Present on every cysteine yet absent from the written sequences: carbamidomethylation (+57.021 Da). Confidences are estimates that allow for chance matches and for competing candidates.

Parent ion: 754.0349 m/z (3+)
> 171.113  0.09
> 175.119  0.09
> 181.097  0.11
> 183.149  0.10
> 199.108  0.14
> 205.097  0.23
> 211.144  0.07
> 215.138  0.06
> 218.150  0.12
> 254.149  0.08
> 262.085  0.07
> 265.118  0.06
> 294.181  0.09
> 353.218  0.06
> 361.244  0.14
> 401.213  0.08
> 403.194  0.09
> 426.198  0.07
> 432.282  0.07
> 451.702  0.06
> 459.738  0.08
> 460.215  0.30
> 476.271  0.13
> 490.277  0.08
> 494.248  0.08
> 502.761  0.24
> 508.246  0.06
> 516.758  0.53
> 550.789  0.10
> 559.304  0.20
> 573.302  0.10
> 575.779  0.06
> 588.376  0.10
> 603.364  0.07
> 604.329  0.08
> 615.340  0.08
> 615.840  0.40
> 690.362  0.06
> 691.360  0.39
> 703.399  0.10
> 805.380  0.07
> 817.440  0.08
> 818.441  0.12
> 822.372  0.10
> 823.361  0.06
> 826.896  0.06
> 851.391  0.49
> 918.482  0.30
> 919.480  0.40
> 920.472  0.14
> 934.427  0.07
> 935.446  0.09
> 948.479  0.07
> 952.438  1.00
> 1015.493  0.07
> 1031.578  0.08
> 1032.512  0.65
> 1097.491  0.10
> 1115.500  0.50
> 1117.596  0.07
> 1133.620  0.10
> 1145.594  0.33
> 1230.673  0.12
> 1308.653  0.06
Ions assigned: y3 +TLK = 361.244, y4 +D = 476.271, y5 +Q = 604.329, y6 +S = 691.360, y7 +C = 851.391, y7++ = 426.198, y8 +T = 952.438, y9 +Y = 1115.500, b2 +LP = 211.144, b6 = 603.364, b9++ +AED = 459.738, b10 +N = 1032.512, b10++ = 516.758, b11 +L = 1145.594, b11++ = 573.302, b12 +Y = 1308.653, y8-H2O = 934.427, y9-H2O = 1097.491, b10-NH3++ = 508.246, a2 = 183.149, a11 = 1117.596, TL internal = 215.138, PGV internal = 254.149, TC internal = 262.085, YT internal = 265.118, PGVV internal = 353.218, PGVVH internal = 490.277
Candidate peptides:
- LPGVVHAEDNLYTCSQDTLK, probability 99%
PTMs: only the fixed ones; Formula: C97H154N26O34S; Monoisotopic mass: 2259.0841 Da; Matched intensity: 54%; Backbone bonds with an ion: 11 of 19; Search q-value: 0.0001; Neutral mass: 2259.083 Da

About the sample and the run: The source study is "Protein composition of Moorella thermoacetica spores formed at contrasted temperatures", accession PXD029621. Source organism: Moorella thermoacetica ATCC 39073. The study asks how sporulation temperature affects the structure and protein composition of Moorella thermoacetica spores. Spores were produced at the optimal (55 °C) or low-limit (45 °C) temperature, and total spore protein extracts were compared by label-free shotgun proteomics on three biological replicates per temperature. Recorded for this sample: strain: ATCC 39073; material: spores; treatment: sporulation at 55 °C; medium: meat liver agar; extract: total spore protein extract. The digestion used trypsin. The peptide ions were fragmented by HCD; the mass spectrometer was Exactive Plus.